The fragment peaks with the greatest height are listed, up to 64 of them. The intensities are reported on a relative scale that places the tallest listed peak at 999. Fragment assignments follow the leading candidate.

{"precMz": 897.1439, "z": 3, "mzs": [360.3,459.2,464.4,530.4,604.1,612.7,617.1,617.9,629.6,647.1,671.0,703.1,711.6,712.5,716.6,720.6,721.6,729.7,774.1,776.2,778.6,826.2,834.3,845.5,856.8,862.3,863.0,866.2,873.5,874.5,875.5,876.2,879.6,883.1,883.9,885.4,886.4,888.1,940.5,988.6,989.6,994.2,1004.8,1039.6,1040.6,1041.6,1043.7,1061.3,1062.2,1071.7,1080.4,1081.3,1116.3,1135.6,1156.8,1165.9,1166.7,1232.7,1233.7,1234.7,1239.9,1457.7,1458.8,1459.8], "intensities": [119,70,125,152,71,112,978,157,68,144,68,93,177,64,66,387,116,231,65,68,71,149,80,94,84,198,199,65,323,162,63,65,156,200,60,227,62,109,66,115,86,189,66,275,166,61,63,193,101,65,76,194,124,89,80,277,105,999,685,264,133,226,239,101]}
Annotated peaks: y3+ at 360.3, y4+ at 459.2, y5+ at 530.4, y6+ at 629.6, y8+ at 873.5, y9+ at 988.6, y10+ at 1135.6, y11+ at 1232.7, y11++ at 617.1, y15++ at 826.2, y20++ at 1061.3, b9+ at 940.5, b10+ at 1039.6, b14+ at 1457.7, b14++ at 729.7, b20++ at 1080.4, b21++ at 1116.3, b22++ at 1165.9, b14-H2O++ at 720.6, b20-H2O++ at 1071.7, b22-H2O++ at 1156.8, y8+ isotope at 874.5, y9+ isotope at 989.6, b10+ isotope at 1040.6, y11+ isotope at 1233.7, b14+ isotope at 1458.8
Proposed peptide: LLQVDKGDAVTTSEPFDPFVAVNVK, 99%
Modified residues: none
Mass error: +3.3 ppm
Matched intensity: 60%
Backbone bonds with an ion: 11 of 24
Order taken from the database: L1-D5, K6-A9, T11-E14, P18-F19, N23-K25

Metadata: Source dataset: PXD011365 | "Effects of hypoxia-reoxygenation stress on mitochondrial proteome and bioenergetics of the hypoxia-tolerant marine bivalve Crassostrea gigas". Origin (species): Magallana gigas. Recorded for this sample: material: gill mitochondria; extract: phosphoprotein-enriched mitochondrial proteins. Digestion protease: trypsin. MS2 resolution: low (0.5 m/z tolerance).